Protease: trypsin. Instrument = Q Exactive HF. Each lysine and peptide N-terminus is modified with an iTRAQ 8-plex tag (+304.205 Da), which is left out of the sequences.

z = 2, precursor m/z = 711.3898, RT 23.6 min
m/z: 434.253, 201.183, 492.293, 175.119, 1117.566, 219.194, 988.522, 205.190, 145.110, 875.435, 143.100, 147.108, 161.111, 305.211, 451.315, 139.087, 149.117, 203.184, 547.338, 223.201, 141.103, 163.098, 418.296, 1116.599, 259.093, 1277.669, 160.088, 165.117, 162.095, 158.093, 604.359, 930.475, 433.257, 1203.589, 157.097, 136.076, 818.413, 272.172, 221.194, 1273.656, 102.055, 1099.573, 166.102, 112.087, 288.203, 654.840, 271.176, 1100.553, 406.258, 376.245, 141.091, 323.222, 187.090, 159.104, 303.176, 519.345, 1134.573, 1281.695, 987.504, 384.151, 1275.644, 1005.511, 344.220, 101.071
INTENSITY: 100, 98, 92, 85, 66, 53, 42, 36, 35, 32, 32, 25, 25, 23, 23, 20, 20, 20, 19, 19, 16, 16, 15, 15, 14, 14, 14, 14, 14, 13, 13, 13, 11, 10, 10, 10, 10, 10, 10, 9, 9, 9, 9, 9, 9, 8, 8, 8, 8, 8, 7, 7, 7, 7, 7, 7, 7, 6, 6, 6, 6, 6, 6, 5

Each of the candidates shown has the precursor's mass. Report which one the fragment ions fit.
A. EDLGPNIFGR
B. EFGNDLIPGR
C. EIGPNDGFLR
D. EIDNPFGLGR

EIGPNDGFLR, candidate C.

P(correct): 99%
Peak assignments:
102.06 imm E
112.09 imm R-NH3
158.09 y1-NH3
175.12 y1
271.18 y2-NH3
288.20 y2
305.21 whole tag
384.15 int GPND
406.26 a1
434.25 b1
492.29 y4
519.35 a2
547.34 b2
604.36 b3
818.41 y7
875.44 y8
930.48 b6
987.50 b7
988.52 y9
1134.57 b8